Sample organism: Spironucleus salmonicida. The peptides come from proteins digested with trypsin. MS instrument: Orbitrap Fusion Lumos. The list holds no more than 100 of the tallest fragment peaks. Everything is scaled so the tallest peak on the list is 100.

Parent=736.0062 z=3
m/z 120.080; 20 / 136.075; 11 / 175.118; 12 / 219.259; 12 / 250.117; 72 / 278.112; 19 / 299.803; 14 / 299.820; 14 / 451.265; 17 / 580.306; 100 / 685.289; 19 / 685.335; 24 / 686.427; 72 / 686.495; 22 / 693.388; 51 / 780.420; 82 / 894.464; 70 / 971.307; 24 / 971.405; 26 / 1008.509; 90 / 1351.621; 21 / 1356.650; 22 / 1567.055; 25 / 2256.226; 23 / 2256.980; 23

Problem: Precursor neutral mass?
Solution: Multiplying (m/z − 1.00728) by 3 gives a neutral mass of 2204.997 Da.

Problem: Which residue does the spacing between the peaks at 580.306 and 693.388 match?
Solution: With a residue mass of 113.084, leucine or isoleucine (L/I) matches the gap of 113.082.

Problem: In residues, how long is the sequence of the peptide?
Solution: 18 residues.

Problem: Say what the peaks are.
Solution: 175.12 (y1 +R), 451.27 (y3 +YL), 580.31 (y4 +E), 693.39 (y5 +I), 780.42 (y6 +S), 894.46 (y7 +N), 1008.51 (y8 +N), 1356.65 (y11 +SNF), 278.11 (b2 +NY), 250.12 (a2), 120.08 (imm. F), 136.08 (imm. Y)

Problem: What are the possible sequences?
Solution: NYETENVSNFNNSIEYLR [confident]

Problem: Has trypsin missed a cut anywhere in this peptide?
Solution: Zero.

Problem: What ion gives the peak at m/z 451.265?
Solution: m/z: 451.265 | Ion: y3 | Description: the last 3 residues (YLR), charge 1+

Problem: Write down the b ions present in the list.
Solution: b2.